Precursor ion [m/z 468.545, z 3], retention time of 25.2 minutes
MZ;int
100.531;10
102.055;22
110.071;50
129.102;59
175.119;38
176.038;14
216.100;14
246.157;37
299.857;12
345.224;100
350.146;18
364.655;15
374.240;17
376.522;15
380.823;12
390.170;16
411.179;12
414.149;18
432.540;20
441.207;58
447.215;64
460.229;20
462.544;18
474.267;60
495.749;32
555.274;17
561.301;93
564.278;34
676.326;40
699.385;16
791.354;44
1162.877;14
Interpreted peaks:
* 175.119 = y1 +R
* 246.157 = y2 +A
* 345.224 = y3 +V
* 474.267 = y4 +E
* 561.301 = y5 +S
* 676.326 = y6 +D
* 791.354 = y7 +D
* 460.229 = y8++ +K
* 495.749 = y9++ +A
* 564.278 = y10++ +H
* 376.522 = y10+++
* 176.038 = b1 +(+27.99)-M(+15.99)
* 414.149 = b3 +TH
* 364.655 = b6++ +AKD
* 555.274 = y10-H2O++
* 350.146 = b3-CH4SO
* 447.215 = parent-CH4SO+++
* 462.544 = parent-H2O+++
* 102.055 = E immonium
* 110.071 = H immonium
Possible peptides:
#1 (+27.99)-M(+15.99)THAKDDSEVAR, 90%
PTMs: formylation on the N-terminus and oxidation on M1; Chemical formula: C55H90N18O23S; Share of listed intensity explained: 74%; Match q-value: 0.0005; Residues the ladder does not order: none

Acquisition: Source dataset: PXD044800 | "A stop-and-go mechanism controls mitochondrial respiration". Organism(s): Saccharomyces cerevisiae. The sample: material: mitochondria. The digesting enzyme was trypsin. The experiment used Orbitrap Exploris 480 as its mass spectrometer.